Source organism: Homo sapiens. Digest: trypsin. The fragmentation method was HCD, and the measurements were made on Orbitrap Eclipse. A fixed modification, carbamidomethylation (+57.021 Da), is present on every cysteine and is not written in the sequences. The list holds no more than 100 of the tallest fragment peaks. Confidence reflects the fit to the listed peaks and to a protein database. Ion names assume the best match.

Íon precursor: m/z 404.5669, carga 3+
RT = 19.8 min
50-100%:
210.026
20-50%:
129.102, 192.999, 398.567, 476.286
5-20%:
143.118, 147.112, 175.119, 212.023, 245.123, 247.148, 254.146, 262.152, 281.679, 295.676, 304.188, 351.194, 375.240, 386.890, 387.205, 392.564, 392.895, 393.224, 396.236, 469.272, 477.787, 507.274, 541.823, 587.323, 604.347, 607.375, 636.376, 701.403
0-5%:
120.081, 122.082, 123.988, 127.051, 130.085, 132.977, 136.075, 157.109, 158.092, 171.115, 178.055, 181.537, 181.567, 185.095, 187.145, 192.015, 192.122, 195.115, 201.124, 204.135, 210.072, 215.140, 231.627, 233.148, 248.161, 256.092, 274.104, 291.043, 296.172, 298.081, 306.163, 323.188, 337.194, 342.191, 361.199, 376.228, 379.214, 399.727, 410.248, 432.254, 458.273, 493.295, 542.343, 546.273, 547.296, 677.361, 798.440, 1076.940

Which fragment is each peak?
mz,ion
175.119,y1
262.152,y2
375.240,y3
476.286,y4
604.347,y5
701.403,y6
351.194,y6^2
798.440,y7
399.727,y7^2
477.787,y8^2
541.823,y9^2
157.109,y1-H2O
158.092,y1-NH3
245.123,y2-NH3
458.273,y4-H2O
587.323,y5-NH3
342.191,y6-H2O^2
469.272,y8-NH3^2
396.236,b3-H2O
493.295,b4-H2O
247.148,b4-H2O^2
295.676,b5-H2O^2
296.172,b5-NH3^2
398.567,parent-H2O^3

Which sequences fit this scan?
EKRPPQTLSR
Confidence: 99%

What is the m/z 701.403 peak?
m/z 701.403 is y6: the last 6 residues (PQTLSR), charge 1+.

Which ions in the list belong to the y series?
y1, y2, y3, y4, y5, y6, y7, y8 and y9.

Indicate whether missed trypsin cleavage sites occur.
Missed cleavage count: 1; located after K2.

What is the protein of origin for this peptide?
Anterior gradient protein 3 (AGR3, Q8TD06), residues 27 to 36.